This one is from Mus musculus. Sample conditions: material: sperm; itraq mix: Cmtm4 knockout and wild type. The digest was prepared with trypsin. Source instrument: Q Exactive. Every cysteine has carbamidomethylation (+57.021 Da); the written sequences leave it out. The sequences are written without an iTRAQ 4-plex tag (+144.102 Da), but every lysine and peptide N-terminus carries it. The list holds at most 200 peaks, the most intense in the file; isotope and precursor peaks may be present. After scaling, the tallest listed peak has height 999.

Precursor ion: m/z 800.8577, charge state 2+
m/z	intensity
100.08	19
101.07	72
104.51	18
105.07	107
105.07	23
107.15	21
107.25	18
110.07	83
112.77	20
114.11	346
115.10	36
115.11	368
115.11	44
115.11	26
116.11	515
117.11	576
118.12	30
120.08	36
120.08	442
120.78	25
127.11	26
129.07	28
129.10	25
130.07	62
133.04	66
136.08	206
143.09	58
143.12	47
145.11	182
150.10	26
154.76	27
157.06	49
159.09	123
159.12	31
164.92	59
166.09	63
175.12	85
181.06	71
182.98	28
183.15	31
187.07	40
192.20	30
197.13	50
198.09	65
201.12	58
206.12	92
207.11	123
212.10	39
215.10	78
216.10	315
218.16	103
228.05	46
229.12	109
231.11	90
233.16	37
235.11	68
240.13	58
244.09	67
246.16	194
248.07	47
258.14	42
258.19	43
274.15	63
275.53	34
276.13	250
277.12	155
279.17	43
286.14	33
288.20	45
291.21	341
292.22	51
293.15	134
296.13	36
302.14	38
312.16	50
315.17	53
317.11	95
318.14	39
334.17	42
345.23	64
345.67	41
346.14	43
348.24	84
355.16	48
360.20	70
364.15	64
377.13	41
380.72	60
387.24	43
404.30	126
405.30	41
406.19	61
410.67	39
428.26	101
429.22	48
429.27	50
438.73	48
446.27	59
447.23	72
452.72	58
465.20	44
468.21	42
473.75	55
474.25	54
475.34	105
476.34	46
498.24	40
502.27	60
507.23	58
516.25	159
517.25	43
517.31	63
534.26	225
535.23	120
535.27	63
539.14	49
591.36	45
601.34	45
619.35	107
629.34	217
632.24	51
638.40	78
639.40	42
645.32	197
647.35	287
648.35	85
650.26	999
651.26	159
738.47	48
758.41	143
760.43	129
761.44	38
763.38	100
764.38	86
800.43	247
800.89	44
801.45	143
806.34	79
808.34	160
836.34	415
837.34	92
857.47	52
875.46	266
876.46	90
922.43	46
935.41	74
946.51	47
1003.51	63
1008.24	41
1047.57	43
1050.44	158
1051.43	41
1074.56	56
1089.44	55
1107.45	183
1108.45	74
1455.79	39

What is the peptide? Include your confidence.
{"TCEDWVDGISQF": 0.99}

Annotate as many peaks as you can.
- 101.07: imm Q
- 114.11: reporter
- 115.10: reporter
- 115.11: reporter
- 115.11: reporter
- 115.11: reporter
- 116.11: reporter
- 117.11: reporter
- 118.12: reporter 13C
- 120.08: imm F
- 133.04: imm C(cam)
- 145.11: whole tag
- 159.09: imm W
- 166.09: y1
- 218.16: a1
- 240.13: int(GIS-H2O)
- 246.16: b1
- 258.14: int(GIS)
- 276.13: y2-H2O
- 277.12: y2-NH3
- 286.14: int(DGI)
- 364.15: y3-NH3
- 406.19: b2
- 507.23: a3
- 535.23: b3
- 632.24: b4-H2O
- 650.26: b4
- 651.26: b4 13C
- 808.34: a5
- 836.34: b5
- 837.34: b5 13C
- 935.41: b6
- 1050.44: b7
- 1051.43: b7 13C
- 1089.44: b8-H2O
- 1107.45: b8
- 1108.45: b8 13C

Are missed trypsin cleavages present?
Count: 0.

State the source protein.
Serine hydrolase BPHL (Bphl, Q8R164), residues 205 to 216.